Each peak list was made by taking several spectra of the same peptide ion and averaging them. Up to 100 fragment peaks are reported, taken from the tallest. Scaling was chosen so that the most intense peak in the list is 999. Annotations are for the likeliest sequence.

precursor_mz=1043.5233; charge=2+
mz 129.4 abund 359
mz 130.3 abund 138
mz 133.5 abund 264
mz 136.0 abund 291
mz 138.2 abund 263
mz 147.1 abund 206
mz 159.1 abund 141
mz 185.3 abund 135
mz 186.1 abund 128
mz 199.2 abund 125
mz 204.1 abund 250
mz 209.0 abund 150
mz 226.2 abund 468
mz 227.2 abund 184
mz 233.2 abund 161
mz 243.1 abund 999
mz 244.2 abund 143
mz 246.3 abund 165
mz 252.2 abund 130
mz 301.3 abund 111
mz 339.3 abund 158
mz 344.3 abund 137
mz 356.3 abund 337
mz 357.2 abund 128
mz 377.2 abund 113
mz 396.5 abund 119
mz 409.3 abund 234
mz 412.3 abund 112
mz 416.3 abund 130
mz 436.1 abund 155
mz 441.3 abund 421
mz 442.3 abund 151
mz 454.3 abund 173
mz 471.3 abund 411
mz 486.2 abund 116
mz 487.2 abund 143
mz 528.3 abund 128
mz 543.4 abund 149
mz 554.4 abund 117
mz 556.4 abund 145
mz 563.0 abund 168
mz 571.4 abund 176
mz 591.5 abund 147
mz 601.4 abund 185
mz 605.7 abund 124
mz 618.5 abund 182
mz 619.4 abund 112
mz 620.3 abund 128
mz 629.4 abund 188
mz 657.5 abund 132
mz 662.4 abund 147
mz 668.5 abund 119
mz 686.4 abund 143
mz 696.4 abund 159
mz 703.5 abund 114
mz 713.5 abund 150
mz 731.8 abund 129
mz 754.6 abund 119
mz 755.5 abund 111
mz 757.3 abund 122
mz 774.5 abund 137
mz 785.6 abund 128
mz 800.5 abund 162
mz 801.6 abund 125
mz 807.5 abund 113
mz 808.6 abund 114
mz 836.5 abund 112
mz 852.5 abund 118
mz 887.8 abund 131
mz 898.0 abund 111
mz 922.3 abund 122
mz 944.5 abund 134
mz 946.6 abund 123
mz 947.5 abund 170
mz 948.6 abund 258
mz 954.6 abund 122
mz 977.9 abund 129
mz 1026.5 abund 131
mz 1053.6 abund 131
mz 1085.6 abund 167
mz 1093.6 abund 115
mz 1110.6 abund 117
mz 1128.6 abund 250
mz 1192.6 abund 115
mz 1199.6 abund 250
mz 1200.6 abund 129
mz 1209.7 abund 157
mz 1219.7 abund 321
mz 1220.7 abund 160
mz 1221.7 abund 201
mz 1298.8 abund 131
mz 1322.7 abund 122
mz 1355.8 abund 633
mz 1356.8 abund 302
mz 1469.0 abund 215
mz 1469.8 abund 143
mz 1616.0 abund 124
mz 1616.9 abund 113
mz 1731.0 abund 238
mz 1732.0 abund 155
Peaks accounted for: 147.1 (y1), 246.3 (y2), 409.3 (y3), 556.4 (y4), 657.5 (y5), 785.6 (y6), 948.6 (y7), 1085.6 (y8), 543.4 (y8^2+), 1199.6 (y9), 1298.8 (y10), 1355.8 (y11), 1469.0 (y12), 1616.0 (y13), 808.6 (y13^2+), 1731.0 (y14), 243.1 (b2), 356.3 (b3), 471.3 (b4), 618.5 (b5), 226.2 (b2-NH3), 339.3 (b3-NH3), 454.3 (b4-NH3), 601.4 (b5-NH3), 713.5 (b6-H2O), 703.5 (a6), 1110.6 (a10), 1200.6 (y9 13C), 1356.8 (y11 13C), 1469.8 (y12 13C), 1616.9 (y13 13C), 1732.0 (y14 13C)
Putative IDs: {"NQIDFIGVNHYQTFYVK": "confident, 99%"}
Modifications: none; Elemental formula: C98H140N24O27; Matched intensity: 41%; Cleavages seen: 15 of 16; Order taken from the database: N1-Q2

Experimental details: Source organism: Zea mays. Fragmentation technique: HCD. The fragment scans are low resolution (about ±0.5 m/z).